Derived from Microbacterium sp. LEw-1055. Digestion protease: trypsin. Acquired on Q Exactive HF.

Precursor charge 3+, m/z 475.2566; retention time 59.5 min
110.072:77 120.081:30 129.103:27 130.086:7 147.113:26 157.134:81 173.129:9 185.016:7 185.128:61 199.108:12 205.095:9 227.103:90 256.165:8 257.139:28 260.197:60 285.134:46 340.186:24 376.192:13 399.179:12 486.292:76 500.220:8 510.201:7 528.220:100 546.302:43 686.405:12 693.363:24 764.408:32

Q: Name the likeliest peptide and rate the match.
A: HFGGEPLTVPEIK - near certain

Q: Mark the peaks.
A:
  147.113 y1 +K
  260.197 y2 +I
  486.292 y4 +PE
  686.405 y6 +TV
  285.134 b2 +HF
  399.179 b4 +GG
  528.220 b5 +E
  129.103 y1-H2O
  130.086 y1-NH3
  257.139 a2
  199.108 internal EP-CO
  205.095 internal FG
  227.103 internal EP
  340.186 internal EPL
  110.072 immonium H
  120.081 immonium F